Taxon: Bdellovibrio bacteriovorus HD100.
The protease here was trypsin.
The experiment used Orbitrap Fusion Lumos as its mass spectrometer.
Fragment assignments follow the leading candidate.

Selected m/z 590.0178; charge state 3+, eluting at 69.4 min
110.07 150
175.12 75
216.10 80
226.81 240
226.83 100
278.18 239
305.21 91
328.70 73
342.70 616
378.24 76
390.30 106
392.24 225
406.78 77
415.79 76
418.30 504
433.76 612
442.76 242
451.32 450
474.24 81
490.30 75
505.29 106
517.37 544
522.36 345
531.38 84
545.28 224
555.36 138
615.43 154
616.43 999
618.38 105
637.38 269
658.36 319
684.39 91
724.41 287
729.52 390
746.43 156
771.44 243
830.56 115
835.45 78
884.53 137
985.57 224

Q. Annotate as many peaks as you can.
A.
* 110.07 = H immonium
* 175.12 = y1
* 278.18 = b2 2+
* 305.21 = intact tag
* 342.70 = b3 2+
* 390.30 = a1
* 392.24 = b4 2+
* 418.30 = b1
* 433.76 = b5-H2O 2+
* 442.76 = b5 2+
* 474.24 = y4
* 490.30 = b6-H2O 2+
* 545.28 = y5
* 555.36 = b2
* 658.36 = y6
* 684.39 = b3
* 771.44 = y7
* 985.57 = y9

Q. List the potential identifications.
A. {"[TMTpro]-IHEVTLILANGQR": 0.99}
Further peaks fit a co-eluting peptide: [TMTpro]-LVVLTSQSDAK[TMTpro] [z=3] - y1 451.32, b2 517.37, y2 522.36, b3 616.43, y3 637.38, y4 724.41, b4 729.52, b5 830.56